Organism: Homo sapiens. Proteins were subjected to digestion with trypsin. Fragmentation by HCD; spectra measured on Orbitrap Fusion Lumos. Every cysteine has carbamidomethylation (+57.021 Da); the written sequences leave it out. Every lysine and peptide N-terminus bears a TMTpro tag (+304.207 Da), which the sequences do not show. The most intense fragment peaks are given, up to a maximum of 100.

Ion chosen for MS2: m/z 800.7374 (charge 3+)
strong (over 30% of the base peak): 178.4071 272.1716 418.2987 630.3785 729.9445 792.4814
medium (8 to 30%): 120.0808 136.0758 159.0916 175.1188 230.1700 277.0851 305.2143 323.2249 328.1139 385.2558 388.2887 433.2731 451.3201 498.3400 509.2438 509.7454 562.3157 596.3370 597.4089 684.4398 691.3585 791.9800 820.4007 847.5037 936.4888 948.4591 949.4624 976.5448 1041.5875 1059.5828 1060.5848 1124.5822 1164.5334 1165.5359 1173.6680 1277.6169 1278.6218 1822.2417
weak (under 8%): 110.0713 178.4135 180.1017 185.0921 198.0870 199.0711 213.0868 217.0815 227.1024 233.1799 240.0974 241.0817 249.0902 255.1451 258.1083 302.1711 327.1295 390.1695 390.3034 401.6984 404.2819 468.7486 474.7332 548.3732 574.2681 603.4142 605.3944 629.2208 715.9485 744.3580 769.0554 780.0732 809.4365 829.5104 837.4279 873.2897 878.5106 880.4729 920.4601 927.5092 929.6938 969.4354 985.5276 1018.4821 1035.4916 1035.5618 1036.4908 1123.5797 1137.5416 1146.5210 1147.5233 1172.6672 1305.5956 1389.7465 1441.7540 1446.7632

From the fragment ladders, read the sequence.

The precursor ion (m/z 800.7374, charge 3+) has a neutral mass of 2399.190 Da.

Start at 19.018 (water plus a proton) and follow the y series from the C-terminus:
y1 175.1188: +156.1010 = R
y2 272.1716: +97.0528 = P
y3 385.2558: +113.0842 = L/I
y4 498.3400: +113.0842 = L/I
y5 597.4089: +99.0689 = V
y6 684.4398: +87.0309 = S
y7 847.5037: +163.0639 = Y
y8 976.5448: +129.0411 = E
y9 1123.5797: +147.0349 = M(+15.99)
The last y ion falls 1276.62 short of MH+, which corresponds to a gap, left open

The b ions, taken from the N-terminus, build up from a proton (1.007):
b1 433.2731: +432.2658 = Q with the terminal +304.21
b2 562.3157: +129.0426 = E
b3 691.3585: +129.0428 = E
b4 820.4007: +129.0422 = E
b5 948.4591: +128.0584 = Q
b6 1035.4916: +87.0325 = S
b7 1164.5334: +129.0418 = E
b8 1277.6169: +113.0835 = L/I

The match is the peptide QEEEQSEIM[Oxidation]EYSVLLPR. Its calculated mass is 2399.185 Da. The steps do not tell L from I, so the letters chosen there are not shown by the ladders.

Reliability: almost certain
Interpreted peaks: y2 = 272.1716, b4 = 820.4007, b3 = 691.3585, b7 iso1 = 1165.5359, y6 = 684.4398, b7 = 1164.5334, y8 = 976.5448, y9-CH4SO iso1 = 1060.5848, b1 = 433.2731, intact tag = 305.2143, y9-CH4SO = 1059.5828, y3 = 385.2558, y7 = 847.5037, b5 iso1 = 949.4624, b5 = 948.4591, b2 = 562.3157, y1 = 175.1188, y4 = 498.3400, b8 iso1 = 1278.6218, y5 = 597.4089, y9 iso1 = 1124.5822, imm(Y) = 136.0758, b8 = 1277.6169, y9 = 1123.5797, b7-H2O iso1 = 1147.5233, y2-NH3 = 255.1451, b6 iso1 = 1036.4908, b6 = 1035.4916, internal-EIM[Oxidation] = 390.1695, y10-CH4SO = 1172.6672, b7-H2O = 1146.5210, a5 = 920.4601